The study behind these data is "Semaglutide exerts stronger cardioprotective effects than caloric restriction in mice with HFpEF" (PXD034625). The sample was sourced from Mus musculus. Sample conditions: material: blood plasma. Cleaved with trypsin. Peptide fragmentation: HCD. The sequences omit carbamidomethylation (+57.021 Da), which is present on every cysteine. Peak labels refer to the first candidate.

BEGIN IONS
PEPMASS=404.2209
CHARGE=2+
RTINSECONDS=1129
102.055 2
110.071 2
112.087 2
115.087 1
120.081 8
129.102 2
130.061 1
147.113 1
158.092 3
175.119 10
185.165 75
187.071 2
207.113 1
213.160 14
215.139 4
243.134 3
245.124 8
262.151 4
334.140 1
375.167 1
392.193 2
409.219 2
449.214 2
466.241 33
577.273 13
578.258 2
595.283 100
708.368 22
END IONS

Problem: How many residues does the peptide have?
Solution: Residues: 7.

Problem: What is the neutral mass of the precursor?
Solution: 806.427 Da; that is (m/z − 1.00728) times 2.

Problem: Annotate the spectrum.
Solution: 175.119 -> y1; 262.151 -> y2; 409.219 -> y3; 466.241 -> y4; 595.283 -> y5; 708.368 -> y6; 213.160 -> b2; 158.092 -> y1-NH3; 245.124 -> y2-NH3; 392.193 -> y3-NH3; 449.214 -> y4-NH3; 577.273 -> y5-H2O; 578.258 -> y5-NH3; 185.165 -> a2; 187.071 -> int(EG); 215.139 -> int(IE-CO); 243.134 -> int(IE); 334.140 -> int(EGF); 102.055 -> immonium E; 112.087 -> immonium R-NH3; 120.081 -> immonium F

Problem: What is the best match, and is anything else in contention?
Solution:
1. VIEGFSR: confident